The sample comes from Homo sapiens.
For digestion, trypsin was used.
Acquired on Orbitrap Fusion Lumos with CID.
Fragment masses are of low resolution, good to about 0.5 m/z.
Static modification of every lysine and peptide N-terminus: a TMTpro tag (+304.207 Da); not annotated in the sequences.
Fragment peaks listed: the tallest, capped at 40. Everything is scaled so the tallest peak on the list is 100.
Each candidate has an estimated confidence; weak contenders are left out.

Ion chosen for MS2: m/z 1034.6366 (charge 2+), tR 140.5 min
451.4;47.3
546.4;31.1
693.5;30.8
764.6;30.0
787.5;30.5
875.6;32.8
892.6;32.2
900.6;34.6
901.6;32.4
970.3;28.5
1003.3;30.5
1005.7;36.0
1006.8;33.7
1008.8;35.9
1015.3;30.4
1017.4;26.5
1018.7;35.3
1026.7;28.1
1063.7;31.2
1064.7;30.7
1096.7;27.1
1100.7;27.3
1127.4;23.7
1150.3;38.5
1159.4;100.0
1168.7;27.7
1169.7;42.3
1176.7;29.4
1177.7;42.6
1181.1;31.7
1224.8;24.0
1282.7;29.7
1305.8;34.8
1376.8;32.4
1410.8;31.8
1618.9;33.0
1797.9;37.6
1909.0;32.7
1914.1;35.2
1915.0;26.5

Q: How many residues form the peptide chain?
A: The peptide has 12 residues.

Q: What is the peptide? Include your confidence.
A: QLLQLYLQALEK - high

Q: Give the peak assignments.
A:
y1	451.4
y3	693.5
y4	764.6
y5	892.6
y6	1005.7
y7	1168.7
b2	546.4
b4	787.5
b5	900.6
b6	1063.7
b7	1176.7
y5-NH3	875.6

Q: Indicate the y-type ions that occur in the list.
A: y1, y3, y4, y5, y6 and y7.